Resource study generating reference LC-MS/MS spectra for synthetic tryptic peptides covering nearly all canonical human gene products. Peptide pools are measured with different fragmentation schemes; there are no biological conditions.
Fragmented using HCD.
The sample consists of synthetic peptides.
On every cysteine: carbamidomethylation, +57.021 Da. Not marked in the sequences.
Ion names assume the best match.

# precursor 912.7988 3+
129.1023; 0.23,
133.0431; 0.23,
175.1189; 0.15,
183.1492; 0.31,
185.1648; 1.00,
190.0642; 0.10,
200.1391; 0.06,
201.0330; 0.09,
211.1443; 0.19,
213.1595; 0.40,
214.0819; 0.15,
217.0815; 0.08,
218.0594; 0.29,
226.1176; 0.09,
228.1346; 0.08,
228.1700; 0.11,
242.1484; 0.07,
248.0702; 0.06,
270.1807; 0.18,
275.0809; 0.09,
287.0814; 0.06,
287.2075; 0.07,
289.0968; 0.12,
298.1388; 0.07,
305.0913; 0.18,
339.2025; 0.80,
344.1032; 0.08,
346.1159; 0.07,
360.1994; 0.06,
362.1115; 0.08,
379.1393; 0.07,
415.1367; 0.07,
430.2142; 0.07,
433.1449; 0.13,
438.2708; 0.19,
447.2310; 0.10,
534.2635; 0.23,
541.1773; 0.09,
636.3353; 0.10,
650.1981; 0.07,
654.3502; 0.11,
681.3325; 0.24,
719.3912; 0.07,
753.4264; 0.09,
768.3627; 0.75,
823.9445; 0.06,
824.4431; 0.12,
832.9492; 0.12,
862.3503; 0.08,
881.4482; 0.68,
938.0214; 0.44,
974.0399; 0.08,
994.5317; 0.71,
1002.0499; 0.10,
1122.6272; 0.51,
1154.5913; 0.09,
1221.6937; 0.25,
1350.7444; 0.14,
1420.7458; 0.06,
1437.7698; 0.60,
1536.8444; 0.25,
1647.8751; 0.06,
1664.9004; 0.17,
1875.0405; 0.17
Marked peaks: 175.1189 [y(1)], 360.1994 [y(3)], 447.2310 [y(4)], 534.2635 [y(5)], 681.3325 [y(6)], 768.3627 [y(7)], 881.4482 [y(8)], 994.5317 [y(9)], 1122.6272 [y(10)], 1221.6937 [y(11)], 1350.7444 [y(12)], 1437.7698 [y(13)], 719.3912 [y(13)^2], 1536.8444 [y(14)], 1664.9004 [y(15)], 832.9492 [y(15)^2], 1875.0405 [y(17)], 938.0214 [y(17)^2], 1002.0499 [y(19)^2], 213.1595 [b(2)], 270.1807 [b(3)], 430.2142 [b(4)], 862.3503 [b(9)], 1420.7458 [y(13)-17], 1647.8751 [y(15)-17], 823.9445 [y(15)-18^2], 824.4431 [y(15)-17^2], 185.1648 [a(2)], 183.1492 [internal-PI-28], 190.0642 [internal-GC-28], 200.1391 [internal-QV-28], 211.1443 [internal-PI], 217.0815 [internal-SE], 218.0594 [internal-GC], 226.1176 [internal-GAP], 228.1346 [internal-QV], 228.1700 [internal-VK], 242.1484 [internal-IQ], 248.0702 [internal-CS], 275.0809 [internal-GCG], 287.0814 [internal-GCS-18], 289.0968 [internal-CGA], 305.0913 [internal-GCS], 339.2025 [internal-PIQ], 346.1159 [internal-GCGA], 362.1115 [internal-GCSG], 438.2708 [internal-PIQV], 654.3502 [internal-PIQVSE], 133.0431 [immonium C(cam)]
Call: VIGCSGCGAPIQVSEVKLLSFSSGQR
Certainty: very high, 99%
Competing matches: none found
Modified residues: only the fixed ones; Intensity explained: 88%; Measured neutral mass: 2735.375 Da